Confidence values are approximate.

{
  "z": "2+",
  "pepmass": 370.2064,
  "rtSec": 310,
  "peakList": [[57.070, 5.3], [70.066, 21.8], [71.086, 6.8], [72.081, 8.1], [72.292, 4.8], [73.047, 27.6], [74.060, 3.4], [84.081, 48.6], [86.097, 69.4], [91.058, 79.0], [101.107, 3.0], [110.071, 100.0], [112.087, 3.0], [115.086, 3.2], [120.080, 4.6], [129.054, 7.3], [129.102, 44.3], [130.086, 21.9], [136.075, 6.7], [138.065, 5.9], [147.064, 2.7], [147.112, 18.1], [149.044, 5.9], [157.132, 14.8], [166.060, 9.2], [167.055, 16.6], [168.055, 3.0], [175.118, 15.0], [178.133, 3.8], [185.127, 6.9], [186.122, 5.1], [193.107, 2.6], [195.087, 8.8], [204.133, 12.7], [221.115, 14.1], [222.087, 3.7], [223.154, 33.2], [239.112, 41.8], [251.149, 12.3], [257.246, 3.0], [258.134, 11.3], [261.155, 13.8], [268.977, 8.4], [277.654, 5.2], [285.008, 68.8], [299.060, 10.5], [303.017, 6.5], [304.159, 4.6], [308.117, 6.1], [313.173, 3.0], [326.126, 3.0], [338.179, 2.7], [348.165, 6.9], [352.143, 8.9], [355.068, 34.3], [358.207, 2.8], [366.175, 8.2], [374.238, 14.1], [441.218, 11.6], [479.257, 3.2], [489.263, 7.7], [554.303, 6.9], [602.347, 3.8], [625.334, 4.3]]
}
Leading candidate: HIDLGGK
P(correct): 99%
Molecular formula: C32H54N10O10 | Monoisotopic mass: 738.4024 Da | Explained intensity: 44% | Cleavages seen: 6 of 6 | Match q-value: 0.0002 | Protein: Aminopeptidase (NITMOv2_0271, A0A0K2G701) | Location: 866-872 | Protein's organism: Nitrospira moscoviensis | Measured neutral mass: 738.398 Da | Order taken from the database: none
Fragment matches: y1+ (147.112); y2+ (204.133); y3+ (261.155); y4+ (374.238); y5+ (489.263); y6+ (602.347); b2+ (251.149); b3+ (366.175); b4+ (479.257); y1-H2O+ (129.102); y1-NH3+ (130.086); y2-H2O+ (186.122); b3-H2O+ (348.165); a2+ (223.154); a3+ (338.179); immonium K-NH3 (84.081); immonium L/I (86.097); immonium K (101.107); immonium H (110.071)

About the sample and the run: organism=Nitrospira moscoviensis. Recorded for this sample: run type: fraction series; strain: M-1; genome: NZ_CP011801.1; material: cells; medium: NOB mineral salts medium with nitrite; setting: membrane bioreactor, steady state; extract: soluble protein fraction, high pH reversed-phase fractionated; fraction: high pH fraction 2. Digestion enzyme: trypsin. Data acquired on Q Exactive.